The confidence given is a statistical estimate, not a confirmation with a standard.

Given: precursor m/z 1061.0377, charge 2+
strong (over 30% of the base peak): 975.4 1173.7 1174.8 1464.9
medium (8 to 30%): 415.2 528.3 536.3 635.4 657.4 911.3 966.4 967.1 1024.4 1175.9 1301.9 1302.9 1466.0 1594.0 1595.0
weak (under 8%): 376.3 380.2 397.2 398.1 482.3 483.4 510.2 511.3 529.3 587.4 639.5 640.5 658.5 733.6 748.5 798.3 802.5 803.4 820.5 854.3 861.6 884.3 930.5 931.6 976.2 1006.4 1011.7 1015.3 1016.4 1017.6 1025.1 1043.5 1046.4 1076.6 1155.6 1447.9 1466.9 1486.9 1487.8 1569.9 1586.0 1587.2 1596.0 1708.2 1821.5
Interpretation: [Carbamidomethyl]-DQNIEYKPSQIIVC[Carbamidomethyl]TGAK
How sure: 75%
Close rivals: D[Carbamidomethyl]QNIEYKPSQIIVC[Carbamidomethyl]TGAK [10%]; anything else [15%]
The fragments leave the site open.
Protein match: Aspartate aminotransferase (aspB, P53001); Residues: 83-100; Species: Bacillus subtilis; Observed mass: 2120.061 Da
Matched peaks (best match): 376.3 = y4; 397.2 = b3-H2O; 398.1 = b3-NH3; 415.2 = b3; 510.2 = b4-H2O; 511.3 = b4-NH3; 528.3 = b4; 529.3 = b4 13C; 536.3 = y5; 587.4 = y11^2; 635.4 = y6; 639.5 = b5-H2O; 640.5 = b5-NH3; 657.4 = b5; 658.5 = b5 13C; 748.5 = y7; 802.5 = b6-H2O; 820.5 = b6; 861.6 = y8; 911.3 = y16^2; 930.5 = b7-H2O; 966.4 = y17-H2O^2; 975.4 = y17^2; 1017.6 = a8; 1076.6 = y10; 1173.7 = y11; 1174.8 = y11 13C; 1301.9 = y12; 1302.9 = y12 13C; 1447.9 = y13-NH3; 1464.9 = y13; 1466.0 = y13 13C; 1486.9 = b12; 1487.8 = b12 13C; 1586.0 = b13; 1594.0 = y14; 1595.0 = y14 13C

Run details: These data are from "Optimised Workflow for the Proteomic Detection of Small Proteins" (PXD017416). The material is from Bacillus subtilis subsp. subtilis str. 168. Recorded for this sample: strain: 168 trp+; material: cells; extract: trypsin digest; method: LTQ Orbitrap Elite, CID. Cleavage enzyme: trypsin. Fragmented using CID. Low-resolution MS/MS; allow 0.5 m/z on fragment masses.